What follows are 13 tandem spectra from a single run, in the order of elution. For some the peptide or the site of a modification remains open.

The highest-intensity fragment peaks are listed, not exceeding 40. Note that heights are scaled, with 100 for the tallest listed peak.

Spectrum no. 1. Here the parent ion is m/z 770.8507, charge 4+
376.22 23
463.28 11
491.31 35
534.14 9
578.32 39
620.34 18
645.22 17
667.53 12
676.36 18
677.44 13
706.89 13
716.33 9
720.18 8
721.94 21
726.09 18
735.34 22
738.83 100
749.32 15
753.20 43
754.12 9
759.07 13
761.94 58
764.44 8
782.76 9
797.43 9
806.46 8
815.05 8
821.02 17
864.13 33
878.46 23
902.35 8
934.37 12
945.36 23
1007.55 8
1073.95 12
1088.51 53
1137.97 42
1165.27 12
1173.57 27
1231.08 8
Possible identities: unidentified

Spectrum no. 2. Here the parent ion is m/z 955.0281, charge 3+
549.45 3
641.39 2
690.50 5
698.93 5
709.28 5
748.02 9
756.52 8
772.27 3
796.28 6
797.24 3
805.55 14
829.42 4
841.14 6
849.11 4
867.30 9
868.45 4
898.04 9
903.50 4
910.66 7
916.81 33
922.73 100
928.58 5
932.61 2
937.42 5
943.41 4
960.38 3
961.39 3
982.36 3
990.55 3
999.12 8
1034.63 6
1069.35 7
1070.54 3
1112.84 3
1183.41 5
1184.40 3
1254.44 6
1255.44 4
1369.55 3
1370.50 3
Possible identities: {"(+229.16)-YESYGMHS(+79.97)DDDANSDASSAC(+57.02)SER": 0.95}
PTMs: a TMT 6/10/11-plex tag on the N-terminus, phosphorylation on S8 and carbamidomethylation on C20 | Mass error: +1.4 ppm | Cleavages seen: 11 of 22 | Protein match: CLIP-associating protein 2 (CLASP2, O75122)
Fragment ions: 641.39 [b(9)-98^2]; 698.93 [b(10)-98^2]; 709.28 [y(6)]; 748.02 [b(10)^2]; 756.52 [b(11)-98^2]; 772.27 [b(4)]; 796.28 [y(7)]; 797.24 [y(7)+i]; 805.55 [b(11)^2]; 829.42 [b(5)]; 867.30 [y(8)]; 868.45 [y(8)+i]; 898.04 [b(13)^2]; 903.50 [y(17)-98^2]; 922.73 [p-98^3]; 960.38 [b(6)]; 982.36 [y(9)]; 1069.35 [y(10)]; 1070.54 [y(10)+i]; 1183.41 [y(11)]; 1184.40 [y(11)+i]; 1254.44 [y(12)]; 1255.44 [y(12)+i]; 1369.55 [y(13)]; 1370.50 [y(13)+i]

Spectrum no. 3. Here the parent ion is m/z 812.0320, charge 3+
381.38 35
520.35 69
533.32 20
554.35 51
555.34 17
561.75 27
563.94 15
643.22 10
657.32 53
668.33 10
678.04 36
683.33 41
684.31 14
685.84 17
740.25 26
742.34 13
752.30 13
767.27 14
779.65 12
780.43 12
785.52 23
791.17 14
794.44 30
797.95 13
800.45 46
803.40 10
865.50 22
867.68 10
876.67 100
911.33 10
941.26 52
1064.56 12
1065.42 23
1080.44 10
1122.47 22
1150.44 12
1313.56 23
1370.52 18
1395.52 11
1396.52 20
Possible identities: {"(+229.16)-MREDYDSVEQDGD(-18.01)EPGPQR": 0.25, "(+229.16)-MREDYDSVEQD(-18.01)GDEPGPQR": 0.15, "another sequence or form": 0.60}
Positional isomers that this scan does not fully resolve.
Fragment ions (top candidate): 381.38 [b(4)^2]; 520.35 [b(6)^2]; 554.35 [y(5)]; 555.34 [y(5)+i]; 563.94 [b(7)^2]; 678.04 [b(9)^2]; 683.33 [y(6)]; 684.31 [y(6)+i]; 780.43 [y(7)]; 876.67 [b(13)^2]; 941.26 [b(14)^2]; 1080.44 [y(10)]; 1395.52 [y(13)]

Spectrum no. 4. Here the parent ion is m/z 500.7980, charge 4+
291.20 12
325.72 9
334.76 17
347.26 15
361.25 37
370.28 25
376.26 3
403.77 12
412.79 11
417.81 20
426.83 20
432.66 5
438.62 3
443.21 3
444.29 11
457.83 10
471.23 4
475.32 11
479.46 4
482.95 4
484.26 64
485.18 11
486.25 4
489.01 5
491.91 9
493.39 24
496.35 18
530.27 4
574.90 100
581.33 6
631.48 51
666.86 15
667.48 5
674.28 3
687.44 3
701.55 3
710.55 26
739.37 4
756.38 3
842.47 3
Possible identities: {"(+229.16)-TLHSAIYAARPDVK(+229.16)": 0.99}
PTMs: a TMT 6/10/11-plex tag on the N-terminus and a TMT 6/10/11-plex tag on K14 | Mass error: +0.4 ppm | Cleavages seen: 10 of 13 | Protein match: Alpha-adducin (ADD1, P35611)
Fragment ions: 291.20 [b(3)^2]; 334.76 [b(4)^2]; 370.28 [b(5)^2]; 376.26 [y(1)]; 426.83 [b(6)^2]; 444.29 [b(2)]; 457.83 [y(6)^2]; 475.32 [y(2)]; 484.26 [y(7)-18^2]; 493.39 [y(7)^2]; 496.35 [p-18^4]; 574.90 [y(8)^2]; 581.33 [b(3)]; 631.48 [y(9)^2]; 666.86 [y(10)^2]; 687.44 [y(4)]; 710.55 [y(11)^2]; 739.37 [b(5)]

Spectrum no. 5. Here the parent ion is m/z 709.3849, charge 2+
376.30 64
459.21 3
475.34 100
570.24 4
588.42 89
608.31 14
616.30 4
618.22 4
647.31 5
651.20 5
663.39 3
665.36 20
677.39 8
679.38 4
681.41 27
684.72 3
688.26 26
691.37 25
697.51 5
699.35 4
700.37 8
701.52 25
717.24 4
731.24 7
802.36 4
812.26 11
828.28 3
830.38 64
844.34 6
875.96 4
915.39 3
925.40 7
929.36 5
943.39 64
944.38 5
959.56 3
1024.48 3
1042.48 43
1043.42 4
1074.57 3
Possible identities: {"VDEDEEIIVK(+229.16)": 0.99}
PTMs: a TMT 6/10/11-plex tag on K10 | Mass error: +0.1 ppm | Cleavages seen: 6 of 9 | Protein match: Vacuolar fusion protein CCZ1 homolog (CCZ1, P86791)
Fragment ions: 376.30 [y(1)]; 459.21 [b(4)]; 475.34 [y(2)]; 570.24 [b(5)-18]; 588.42 [y(3)]; 699.35 [b(6)-18]; 701.52 [y(4)]; 717.24 [b(6)]; 802.36 [a(7)]; 812.26 [b(7)-18]; 830.38 [b(7)]; 915.39 [a(8)]; 925.40 [b(8)-18]; 943.39 [b(8)]; 944.38 [b(8)+i]; 959.56 [y(6)]; 1024.48 [b(9)-18]; 1042.48 [b(9)]; 1043.42 [b(9)+i]; 1074.57 [y(7)]

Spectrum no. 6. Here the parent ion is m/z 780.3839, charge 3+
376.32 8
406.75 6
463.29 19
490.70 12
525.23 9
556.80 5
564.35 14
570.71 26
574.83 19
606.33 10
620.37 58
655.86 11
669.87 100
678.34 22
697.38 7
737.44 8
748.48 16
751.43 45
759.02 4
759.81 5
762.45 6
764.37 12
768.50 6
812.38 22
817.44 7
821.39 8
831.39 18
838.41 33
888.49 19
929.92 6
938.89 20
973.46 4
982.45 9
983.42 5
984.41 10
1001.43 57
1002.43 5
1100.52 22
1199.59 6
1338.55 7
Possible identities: {"(+229.16)-C(+57.02)GIHDPAC(+57.02)VVYC(+57.02)NTSK(+229.16)": 0.99}
PTMs: a TMT 6/10/11-plex tag on the N-terminus, carbamidomethylation on C1, carbamidomethylation on C8, carbamidomethylation on C12 and a TMT 6/10/11-plex tag on K16 | Mass error: +1.1 ppm | Cleavages seen: 11 of 15 | Protein match: Regulator of nonsense transcripts 1 (UPF1, Q92900)
Fragment ions: 376.32 [y(1)]; 406.75 [b(5)^2]; 463.29 [y(2)]; 490.70 [b(7)^2]; 564.35 [y(3)]; 570.71 [b(8)^2]; 620.37 [b(9)^2]; 669.87 [b(10)^2]; 678.34 [y(4)]; 697.38 [b(4)]; 751.43 [b(11)^2]; 764.37 [y(11)^2]; 812.38 [b(5)]; 821.39 [y(5)-17]; 831.39 [b(12)^2]; 838.41 [y(5)]; 888.49 [b(13)^2]; 929.92 [b(14)-18^2]; 938.89 [b(14)^2]; 973.46 [b(15)-18^2]; 982.45 [b(15)^2]; 984.41 [y(6)-17]; 1001.43 [y(6)]; 1002.43 [y(6)+i]; 1100.52 [y(7)]; 1199.59 [y(8)]; 1338.55 [b(10)]

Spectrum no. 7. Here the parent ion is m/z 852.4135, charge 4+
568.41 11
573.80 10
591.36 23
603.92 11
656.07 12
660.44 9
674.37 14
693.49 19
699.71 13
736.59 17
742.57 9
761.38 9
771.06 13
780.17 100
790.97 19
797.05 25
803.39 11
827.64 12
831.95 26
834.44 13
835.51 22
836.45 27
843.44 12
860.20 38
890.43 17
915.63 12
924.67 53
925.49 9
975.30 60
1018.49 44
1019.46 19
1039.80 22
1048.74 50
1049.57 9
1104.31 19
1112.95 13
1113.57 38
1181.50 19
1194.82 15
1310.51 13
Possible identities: {"(+229.16)-EDLSSEQYEM(+15.99)TEC(+57.02)PAALAPVRPTHSSVR picked at isotope +1": 0.90}
PTMs: a TMT 6/10/11-plex tag on the N-terminus, oxidation on M10 and carbamidomethylation on C13 | Cleavages seen: 12 of 27 | Protein match: Lysine-specific demethylase 4A (KDM4A, O75164)
Fragment ions: 573.80 [y(16)^3]; 603.92 [y(11)^2]; 660.44 [y(12)^2]; 674.37 [b(4)]; 742.57 [y(20)^3]; 761.38 [b(5)]; 780.17 [y(15)^2]; 797.05 [y(21)^3]; 860.20 [y(16)^2]; 890.43 [b(6)]; 924.67 [y(17)^2]; 975.30 [y(18)^2]; 1018.49 [b(7)]; 1019.46 [b(7)+i]; 1048.74 [y(19)^2]; 1112.95 [y(20)^2]; 1181.50 [b(8)]; 1194.82 [y(21)^2]; 1310.51 [b(9)]

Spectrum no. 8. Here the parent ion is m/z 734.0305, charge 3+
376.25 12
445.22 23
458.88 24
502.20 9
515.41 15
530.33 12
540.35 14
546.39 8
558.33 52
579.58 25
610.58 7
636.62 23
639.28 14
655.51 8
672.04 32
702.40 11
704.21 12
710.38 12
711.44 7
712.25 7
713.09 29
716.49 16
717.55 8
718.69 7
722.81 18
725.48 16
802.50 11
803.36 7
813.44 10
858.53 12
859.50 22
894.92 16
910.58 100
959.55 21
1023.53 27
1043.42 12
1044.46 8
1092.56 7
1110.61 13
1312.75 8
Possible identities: {"(+229.16)-SNAHYNLQNAFNLAEQH": 0.99}
PTMs: a TMT 6/10/11-plex tag on the N-terminus | Mass error: +1.7 ppm | Cleavages seen: 8 of 16 | Protein match: Spectrin beta chain, non-erythrocytic 1 (SPTBN1, Q01082)
Fragment ions: 458.88 [b(6)^2]; 502.20 [b(3)]; 515.41 [b(7)^2]; 579.58 [b(8)^2]; 636.62 [b(9)^2]; 639.28 [b(4)]; 672.04 [b(10)^2]; 802.50 [b(12)^2 or b(5)]; 858.53 [y(7)]; 894.92 [b(14)^2]; 1043.42 [y(9)]; 1044.46 [y(9)+i]

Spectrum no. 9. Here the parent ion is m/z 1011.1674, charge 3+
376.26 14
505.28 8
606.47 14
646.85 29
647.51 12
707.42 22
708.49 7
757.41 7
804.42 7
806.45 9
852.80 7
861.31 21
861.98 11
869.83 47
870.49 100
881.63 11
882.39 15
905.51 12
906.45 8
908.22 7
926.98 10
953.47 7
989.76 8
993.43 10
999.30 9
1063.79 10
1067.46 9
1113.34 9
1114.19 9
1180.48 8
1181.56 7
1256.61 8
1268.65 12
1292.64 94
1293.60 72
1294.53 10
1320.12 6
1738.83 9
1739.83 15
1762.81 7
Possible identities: {"(+229.16)-NAEFLTC(+57.02)NIPTSN(+0.98)ASNNM(+15.99)VTTEK(+229.16)": 0.60, "(+229.16)-NAEFLTC(+57.02)N(+0.98)IPTSNASNNM(+15.99)VTTEK(+229.16)": 0.15, "(+229.16)-NAEFLTC(+57.02)NIPTSNASNNM(+15.99)VTTEK(+229.16) picked at isotope +1": 0.05, "another sequence or form": 0.20}
Protein match: Double-stranded RNA-specific adenosine deaminase (ADAR, P55265)
Fragment ions (top candidate): 376.26 [y(1)]; 505.28 [y(2)]; 606.47 [y(3)]; 646.85 [b(9)^2]; 707.42 [y(4)]; 708.49 [y(4)+i]; 804.42 [b(5)]; 806.45 [y(5)]; 870.49 [y(14)^2]; 882.39 [b(14)^2]; 905.51 [b(6)]; 906.45 [b(6)+i]; 926.98 [y(15)^2]; 953.47 [y(6)]; 1063.79 [y(17)^2]; 1067.46 [y(7)]; 1113.34 [b(18)^2]; 1268.65 [y(9)]; 1292.64 [b(9)]; 1293.60 [b(9)+i]; 1739.83 [y(14)]

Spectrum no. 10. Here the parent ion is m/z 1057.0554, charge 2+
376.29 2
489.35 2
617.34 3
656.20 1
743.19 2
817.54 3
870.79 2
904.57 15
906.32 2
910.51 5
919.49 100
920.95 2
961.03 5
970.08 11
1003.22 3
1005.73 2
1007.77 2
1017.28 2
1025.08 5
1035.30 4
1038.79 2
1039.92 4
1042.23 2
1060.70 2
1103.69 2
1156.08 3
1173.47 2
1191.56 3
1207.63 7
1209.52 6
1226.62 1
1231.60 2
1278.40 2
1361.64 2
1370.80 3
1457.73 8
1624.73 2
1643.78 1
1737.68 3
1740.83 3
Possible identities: {"SSTPPGESYFGVSSLQLK(+229.16)": 0.99}
PTMs: a TMT 6/10/11-plex tag on K18 | Mass error: +1.0 ppm | Cleavages seen: 12 of 17 | Protein match: Serine/arginine repetitive matrix protein 2 (SRRM2, Q9UQ35)
Fragment ions: 376.29 [y(1)]; 489.35 [y(2)]; 617.34 [y(3)]; 656.20 [b(7)]; 817.54 [y(5)]; 870.79 [y(14)^2]; 904.57 [y(6)]; 906.32 [b(9)]; 910.51 [y(15)-18^2]; 919.49 [y(15)^2]; 961.03 [y(16)-18^2]; 970.08 [y(16)^2]; 1035.30 [b(10)-18]; 1060.70 [y(8)]; 1191.56 [b(12)-18]; 1207.63 [y(9)]; 1209.52 [b(12)]; 1370.80 [y(10)]; 1457.73 [y(11)]; 1624.73 [b(16)]; 1737.68 [b(17)]; 1740.83 [y(14)]

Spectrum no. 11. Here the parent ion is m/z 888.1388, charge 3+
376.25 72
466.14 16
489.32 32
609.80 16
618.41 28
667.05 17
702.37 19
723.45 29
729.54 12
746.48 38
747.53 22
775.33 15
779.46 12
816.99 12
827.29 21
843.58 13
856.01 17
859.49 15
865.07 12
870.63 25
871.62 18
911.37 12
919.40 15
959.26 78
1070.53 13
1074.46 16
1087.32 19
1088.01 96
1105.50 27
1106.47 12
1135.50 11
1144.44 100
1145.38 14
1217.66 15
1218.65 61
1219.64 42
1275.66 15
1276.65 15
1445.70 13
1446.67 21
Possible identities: {"(+229.16)-APQETYADIGGLDN(+0.98)QIQEIK(+229.16)": 0.75, "(+229.16)-APQETYADIGGLDNQ(+0.98)IQEIK(+229.16)": 0.20}
Positional isomers that this scan does not fully resolve.
Protein match: 26S proteasome regulatory subunit 4 (PSMC1, P62191)
Fragment ions (top candidate): 376.25 [y(1)]; 489.32 [y(2)]; 609.80 [b(9)^2 or y(8)^2]; 618.41 [y(3)]; 667.05 [b(11)^2]; 729.54 [y(4)-17]; 746.48 [y(4)]; 747.53 [y(4)+i]; 779.46 [y(12)^2]; 859.49 [y(5)]; 919.40 [b(6)]; 959.26 [b(16)^2]; 1088.01 [b(18)^2]; 1105.50 [b(8)]; 1106.47 [b(8)+i]; 1144.44 [b(19)^2]; 1217.66 [y(8)]; 1218.65 [b(9)]; 1219.64 [b(9)+i]; 1275.66 [b(10)]; 1276.65 [b(10)+i]; 1445.70 [b(12)]

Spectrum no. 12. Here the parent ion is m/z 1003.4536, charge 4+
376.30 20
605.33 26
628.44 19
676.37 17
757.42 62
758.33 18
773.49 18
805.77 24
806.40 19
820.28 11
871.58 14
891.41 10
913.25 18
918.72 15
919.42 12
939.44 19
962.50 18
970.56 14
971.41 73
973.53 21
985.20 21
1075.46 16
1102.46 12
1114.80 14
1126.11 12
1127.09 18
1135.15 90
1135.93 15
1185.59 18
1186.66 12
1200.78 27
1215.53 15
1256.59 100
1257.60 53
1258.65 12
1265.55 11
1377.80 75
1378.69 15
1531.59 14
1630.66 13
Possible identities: {"(+229.16)-EGVIEPDTDAPQEMGDENAEITEEMMDQANDK(+229.16) picked at isotope +1": 0.85, "another sequence or form": 0.15}
PTMs: a TMT 6/10/11-plex tag on the N-terminus and a TMT 6/10/11-plex tag on K32 | Cleavages seen: 11 of 31 | Protein match: Hsc70-interacting protein (ST13, P50502)
Fragment ions: 376.30 [y(1)]; 605.33 [y(3)]; 628.44 [b(4)]; 676.37 [y(4)]; 757.42 [b(5)]; 758.33 [b(5)+i]; 871.58 [b(14)^2]; 919.42 [y(6)]; 1114.80 [b(19)^2]; 1126.11 [y(18)-18^2]; 1135.15 [y(18)^2]; 1185.59 [b(9)]; 1186.66 [b(9)+i]; 1200.78 [y(19)^2]; 1256.59 [b(10)]; 1257.60 [b(10)+i]; 1377.80 [y(22)^2]

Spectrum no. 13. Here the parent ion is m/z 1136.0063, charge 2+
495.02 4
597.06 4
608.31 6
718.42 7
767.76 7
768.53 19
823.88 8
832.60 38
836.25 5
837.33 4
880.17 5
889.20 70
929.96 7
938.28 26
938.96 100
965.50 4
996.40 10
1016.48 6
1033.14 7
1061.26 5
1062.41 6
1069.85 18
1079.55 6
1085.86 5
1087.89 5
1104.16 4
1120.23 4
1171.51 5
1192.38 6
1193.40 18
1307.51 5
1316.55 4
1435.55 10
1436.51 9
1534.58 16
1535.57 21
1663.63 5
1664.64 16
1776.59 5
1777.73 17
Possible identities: {"(+229.16)-EVEETDEMDQVELVDFD": 0.90}
PTMs: a TMT 6/10/11-plex tag on the N-terminus | Mass error: -0.3 ppm | Cleavages seen: 6 of 16 | Protein match: DnaJ homolog subfamily A member 1 (DNAJA1, P31689)
Fragment ions: 495.02 [y(4)]; 608.31 [y(5)]; 836.25 [y(7)]; 1062.41 [y(9)-17]; 1079.55 [y(9)]; 1193.40 [y(10)-17]; 1307.51 [b(9)]; 1435.55 [b(10)]; 1436.51 [b(10)+i]; 1534.58 [b(11)]; 1663.63 [b(12)]; 1776.59 [b(13)]

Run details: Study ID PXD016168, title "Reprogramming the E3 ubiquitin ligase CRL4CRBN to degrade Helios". Species: Homo sapiens. Sample details: run type: fraction series; strain: Jurkat; material: cells; health: T-cell acute lymphoblastic leukemia cell line; time: 4 hours; tmt channels: vehicle (DMSO) x3, ALV1 1 µM, ALV2 1 µM; fraction: 1. Cleavage enzyme: trypsin. Acquired on Orbitrap Fusion Lumos with CID. Low-resolution MS/MS; allow 0.5 m/z on fragment masses.